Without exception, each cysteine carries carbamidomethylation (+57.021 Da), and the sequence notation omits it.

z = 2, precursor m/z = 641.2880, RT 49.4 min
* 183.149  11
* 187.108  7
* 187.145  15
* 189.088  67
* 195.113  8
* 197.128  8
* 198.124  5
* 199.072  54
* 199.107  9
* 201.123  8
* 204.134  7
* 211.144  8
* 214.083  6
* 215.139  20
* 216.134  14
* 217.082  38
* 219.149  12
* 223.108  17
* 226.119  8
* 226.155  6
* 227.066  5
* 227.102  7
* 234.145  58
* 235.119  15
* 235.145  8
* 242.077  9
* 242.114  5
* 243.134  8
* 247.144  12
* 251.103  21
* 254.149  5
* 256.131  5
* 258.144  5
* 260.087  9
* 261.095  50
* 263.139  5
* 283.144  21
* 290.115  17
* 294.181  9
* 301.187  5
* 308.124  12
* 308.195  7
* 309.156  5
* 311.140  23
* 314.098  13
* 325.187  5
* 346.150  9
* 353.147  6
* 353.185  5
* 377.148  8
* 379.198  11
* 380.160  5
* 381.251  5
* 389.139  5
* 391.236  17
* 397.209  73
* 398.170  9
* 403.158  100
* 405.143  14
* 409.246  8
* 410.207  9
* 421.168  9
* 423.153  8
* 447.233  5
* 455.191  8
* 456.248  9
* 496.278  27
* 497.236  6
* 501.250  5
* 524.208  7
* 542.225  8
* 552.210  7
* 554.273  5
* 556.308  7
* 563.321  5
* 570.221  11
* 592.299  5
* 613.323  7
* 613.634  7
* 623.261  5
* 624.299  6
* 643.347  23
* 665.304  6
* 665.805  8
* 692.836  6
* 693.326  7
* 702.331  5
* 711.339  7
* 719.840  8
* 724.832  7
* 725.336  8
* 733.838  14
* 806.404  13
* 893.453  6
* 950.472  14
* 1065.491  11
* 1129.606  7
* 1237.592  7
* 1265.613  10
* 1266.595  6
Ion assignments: 234.145 y2, 397.209 y3, 496.278 y4, 643.347 y5, 806.404 y6, 950.472 y8, 1065.491 y9, 217.082 b2, 216.134 y2-H2O, 379.198 y3-H2O, 199.072 b2-H2O, 314.098 b3-H2O, 189.088 a2, 242.077 internal DGS-H2O, 260.087 internal DGS, 290.115 internal GSY-H2O, 308.124 internal GSY, 380.160 internal SYF-H2O, 398.170 internal SYF, 410.207 internal YFV, 423.153 internal DGSY, 455.191 internal GSYF
Peptide matches: {"DTDGSYFVYSK": 0.99}
Modifications: none
Intensity explained: 39%
Backbone bonds with an ion: 7 of 10
Order not fixed by the main ion series: D1-T2, G4-S5, S10-K11

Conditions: Digestion of the proteins employed trypsin. Fragmentation was carried out by HCD, with Q Exactive as the instrument.